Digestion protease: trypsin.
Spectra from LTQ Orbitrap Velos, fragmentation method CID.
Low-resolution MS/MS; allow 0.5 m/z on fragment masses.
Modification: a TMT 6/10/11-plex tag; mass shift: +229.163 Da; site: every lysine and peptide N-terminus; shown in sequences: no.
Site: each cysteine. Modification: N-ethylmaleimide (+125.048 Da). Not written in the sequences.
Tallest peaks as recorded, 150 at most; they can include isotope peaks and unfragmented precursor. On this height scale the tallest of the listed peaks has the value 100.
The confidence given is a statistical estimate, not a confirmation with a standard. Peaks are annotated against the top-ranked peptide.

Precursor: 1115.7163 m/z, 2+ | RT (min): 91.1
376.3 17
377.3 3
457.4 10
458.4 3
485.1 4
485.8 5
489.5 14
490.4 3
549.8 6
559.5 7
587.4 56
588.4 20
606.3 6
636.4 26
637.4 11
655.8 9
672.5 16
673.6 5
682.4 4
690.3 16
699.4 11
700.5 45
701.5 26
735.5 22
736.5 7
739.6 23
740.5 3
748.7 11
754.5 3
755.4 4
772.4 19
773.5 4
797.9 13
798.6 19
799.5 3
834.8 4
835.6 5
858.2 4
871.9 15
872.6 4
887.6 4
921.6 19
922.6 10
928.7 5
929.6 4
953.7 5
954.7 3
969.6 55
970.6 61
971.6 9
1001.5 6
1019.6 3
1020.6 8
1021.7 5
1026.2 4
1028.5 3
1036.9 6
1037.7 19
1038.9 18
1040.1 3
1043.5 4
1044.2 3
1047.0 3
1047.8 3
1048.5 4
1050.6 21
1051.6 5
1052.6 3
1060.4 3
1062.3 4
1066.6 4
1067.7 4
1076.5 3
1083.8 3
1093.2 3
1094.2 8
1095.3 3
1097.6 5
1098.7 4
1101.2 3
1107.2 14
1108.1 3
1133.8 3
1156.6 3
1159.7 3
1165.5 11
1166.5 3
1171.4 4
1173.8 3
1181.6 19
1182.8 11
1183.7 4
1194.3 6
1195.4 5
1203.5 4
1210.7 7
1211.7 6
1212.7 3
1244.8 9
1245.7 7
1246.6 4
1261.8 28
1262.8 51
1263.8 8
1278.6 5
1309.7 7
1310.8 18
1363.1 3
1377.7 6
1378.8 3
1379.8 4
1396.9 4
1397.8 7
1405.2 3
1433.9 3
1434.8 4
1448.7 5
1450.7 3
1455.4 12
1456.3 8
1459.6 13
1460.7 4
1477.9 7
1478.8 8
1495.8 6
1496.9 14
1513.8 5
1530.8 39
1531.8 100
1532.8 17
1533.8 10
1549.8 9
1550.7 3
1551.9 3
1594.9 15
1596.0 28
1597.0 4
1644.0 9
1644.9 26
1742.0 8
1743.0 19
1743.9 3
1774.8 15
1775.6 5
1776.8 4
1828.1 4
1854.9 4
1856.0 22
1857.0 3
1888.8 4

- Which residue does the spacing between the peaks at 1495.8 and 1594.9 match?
  Spacing 99.1 -> valine (V), residue mass 99.1.

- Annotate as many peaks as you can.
  376.3 → y1
377.3 → y1 isotope
489.5 → y2
490.4 → y2 isotope
559.5 → a1
587.4 → b1
588.4 → b1 isotope
636.4 → y3
637.4 → y3 isotope
672.5 → a2
682.4 → b2-H2O
700.5 → b2
701.5 → b2 isotope
735.5 → y4
736.5 → y4 isotope
748.7 → b10²⁺
921.6 → y6
922.6 → y6 isotope
969.6 → b5
1020.6 → y7
1021.7 → y7 isotope
1097.6 → b6
1098.7 → b6 isotope
1133.8 → y8
1210.7 → b7
1211.7 → b7 isotope
1244.8 → y9-NH3
1245.7 → y9-NH3 isotope
1261.8 → y9
1379.8 → b9-NH3
1396.9 → b9
1433.9 → y11
1477.9 → b10-H2O
1478.8 → b10-NH3
1495.8 → b10
1530.8 → y12
1594.9 → b11
1644.0 → y13
1742.0 → b12

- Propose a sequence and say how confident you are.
  1. KIPGDQIVSVVFIK [0.99]

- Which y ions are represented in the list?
  y1, y2, y3, y4, y6, y7, y8, y9, y11, y12 and y13.

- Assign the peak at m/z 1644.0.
  mz=1644.0; ion=y13; description=the last 13 residues (IPGDQIVSVVFIK), charge 1+

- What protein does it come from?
  Basement membrane-specific heparan sulfate proteoglycan core protein (Hspg2, Q05793), residues 125 to 138.